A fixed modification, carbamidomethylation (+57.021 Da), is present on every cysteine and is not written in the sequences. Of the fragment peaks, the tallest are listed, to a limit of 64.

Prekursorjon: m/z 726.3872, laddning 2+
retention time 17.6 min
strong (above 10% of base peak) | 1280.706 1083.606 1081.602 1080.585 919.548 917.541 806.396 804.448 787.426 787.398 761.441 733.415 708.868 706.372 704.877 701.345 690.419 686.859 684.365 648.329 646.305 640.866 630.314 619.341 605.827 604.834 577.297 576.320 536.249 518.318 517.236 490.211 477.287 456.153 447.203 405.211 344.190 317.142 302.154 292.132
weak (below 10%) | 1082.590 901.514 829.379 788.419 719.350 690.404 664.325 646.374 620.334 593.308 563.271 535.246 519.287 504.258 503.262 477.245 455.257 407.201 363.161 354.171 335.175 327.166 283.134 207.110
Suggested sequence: ATAGAYIASQTVK(+43.01)K
Assignment confidence: more likely than not
Other candidates: ATAGAYIASQTVKK(+43.01), less likely
Measured neutral mass: 1450.760 Da
Ion assignments for the first candidate:
m/z 283.134: b4-H2O
m/z 317.142: internal SQT
m/z 354.171: b5-H2O
m/z 363.161: internal AGAY
m/z 405.211: internal GAYI
m/z 517.236: b6-H2O
m/z 518.318: y4
m/z 535.246: b6
m/z 576.320: y10++
m/z 604.834: y11++
m/z 620.334: a7
m/z 630.314: b7-H2O
m/z 648.329: b7
m/z 733.415: y6
m/z 787.426: y7-NH3
m/z 804.448: y7
m/z 806.396: b9
m/z 917.541: y8
m/z 1080.585: y9

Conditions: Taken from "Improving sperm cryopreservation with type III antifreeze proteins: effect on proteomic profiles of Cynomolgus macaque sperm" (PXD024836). Recorded for this sample: organism: Macaca fascicularis; material: sperm. Peptides were produced with trypsin as the protease. MS/MS acquired on timsTOF Pro.